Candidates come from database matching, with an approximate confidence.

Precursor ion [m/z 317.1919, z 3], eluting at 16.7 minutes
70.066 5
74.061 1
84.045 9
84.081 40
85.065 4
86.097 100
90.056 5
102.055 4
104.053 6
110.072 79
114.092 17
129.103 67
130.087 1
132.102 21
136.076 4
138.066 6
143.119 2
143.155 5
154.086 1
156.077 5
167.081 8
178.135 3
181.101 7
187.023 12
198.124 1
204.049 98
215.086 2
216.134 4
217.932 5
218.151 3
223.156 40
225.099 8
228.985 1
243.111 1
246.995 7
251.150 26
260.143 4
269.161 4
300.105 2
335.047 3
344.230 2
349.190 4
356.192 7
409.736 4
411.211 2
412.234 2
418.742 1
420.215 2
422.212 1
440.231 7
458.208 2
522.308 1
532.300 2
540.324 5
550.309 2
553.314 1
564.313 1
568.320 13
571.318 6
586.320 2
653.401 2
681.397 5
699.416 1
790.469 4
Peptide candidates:
#1 HIKSKSHL (confidence 99%)
Modified residues: none
Calculated monoisotopic mass: 948.5505 Da
Matched intensity: 52%
Bonds covered: 5 of 7
Protein: tRNA dimethylallyltransferase (TRIT1, Q9H3H1)
Protein positions: 413-420
Organism: Homo sapiens
Observed mass: 948.554 Da
Peak identities: 84.081 [immonium K-NH3] | 86.097 [immonium L/I] | 110.072 [immonium H] | 114.092 [y1-H2O] | 132.102 [y1] | 198.124 [int KS-H2O] | 216.134 [int KS] | 223.156 [a2] | 225.099 [int SH] | 251.150 [b2] | 269.161 [y2] | 344.230 [int KSK] | 356.192 [y3] | 409.736 [b7 2+] | 553.314 [y5-H2O] | 571.318 [y5] | 699.416 [y6]

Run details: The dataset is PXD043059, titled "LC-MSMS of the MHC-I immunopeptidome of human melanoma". Species sampled: Homo sapiens. Experimental condition: extract: MHC class I immunoprecipitated peptides. Protease: none. Spectrometer: orbitrap.